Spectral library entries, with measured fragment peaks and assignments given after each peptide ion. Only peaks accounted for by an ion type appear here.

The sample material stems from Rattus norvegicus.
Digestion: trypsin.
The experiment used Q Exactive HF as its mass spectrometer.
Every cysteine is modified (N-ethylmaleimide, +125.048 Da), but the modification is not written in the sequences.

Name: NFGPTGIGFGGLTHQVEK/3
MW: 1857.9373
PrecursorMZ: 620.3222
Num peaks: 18
129.102 34 y1-H2O
130.086 13 y1-NH3
147.113 20 y1
234.123 100 a2
245.092 24 b2-NH3
256.129 14 GPT internal
258.144 11 y2-H2O
262.118 38 b2
319.139 11 b3
485.271 17 y4-H2O
503.283 15 y4
586.805 18 y11++
640.342 16 y5
741.386 22 y6
799.419 15 y16++
968.516 36 y9
1115.569 15 y10
1172.601 52 y11
Reliability: 99%

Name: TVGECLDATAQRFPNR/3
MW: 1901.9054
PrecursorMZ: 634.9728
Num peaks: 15
173.128 83 a2
175.119 12 y1
201.123 18 b2
386.209 6 y3
415.127 5 GEC internal
516.254 4 y4-NH3
530.785 30 y9++
644.838 6 y11++
758.869 21 y12++
823.386 6 y13++
842.892 4 y14-H2O++
843.384 7 y14-NH3++
851.901 100 y14++
871.448 4 y7-NH3
901.431 4 y15++
Reliability: 90%

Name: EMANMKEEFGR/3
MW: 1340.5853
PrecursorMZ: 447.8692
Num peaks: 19
102.055 48 a1
104.053 47 Imm-M
112.087 21 Imm-R-NH3
120.081 60 Imm-F
158.092 19 y1-NH3
175.119 99 y1
232.140 32 y2
233.095 17 a2
243.080 17 b2-H2O
379.208 50 y3
383.198 28 y6++
497.226 16 y8-NH3++
508.249 42 y4
532.743 16 y9-NH3++
541.257 29 y9++
619.285 16 y5-H2O
637.292 100 y5
765.385 45 y6
896.423 17 y7
Reliability: 99%

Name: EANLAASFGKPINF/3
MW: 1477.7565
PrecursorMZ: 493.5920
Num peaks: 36
102.055 2 a1
115.086 2 AA-CO internal
120.081 100 Imm-F
143.081 2 AA internal
166.086 24 y1
173.092 5 a2
183.076 8 b2-H2O
183.149 10 PI-CO internal
185.128 2 LA internal
186.087 2 AN internal
186.123 13 GK internal
200.139 6 NL-CO internal
201.087 4 b2
207.112 9 SF-CO internal
211.143 8 PI internal
228.133 7 NL internal
235.107 2 SF internal
263.102 4 y2-NH3
280.128 8 y2
297.118 28 b3-H2O
299.170 5 ANL internal
315.129 11 b3
325.186 9 PIN internal
333.190 4 FGK internal
370.205 2 ANLA internal
400.219 4 a4
410.203 11 b4-H2O
428.212 5 b4
473.239 6 y4-NH3
481.239 6 b5-H2O
490.265 11 y4
499.251 4 b5
570.281 2 b6
658.355 5 y6-NH3
675.377 9 y6
822.447 2 y7
Reliability: 99%

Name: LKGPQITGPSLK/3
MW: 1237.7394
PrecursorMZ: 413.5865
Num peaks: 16
86.097 100 Imm-L/I
101.071 13 Imm-Q
129.102 69 y1-H2O
130.086 15 y1-NH3
147.113 22 y1
242.113 4 GPS internal
242.185 5 b2
254.148 10 b5-NH3++
260.195 10 y2
283.139 6 GPQ internal
444.282 9 y4
501.301 17 y5
524.317 7 b5
563.333 4 y11++
602.348 20 y6
715.437 4 y7
Reliability: 99%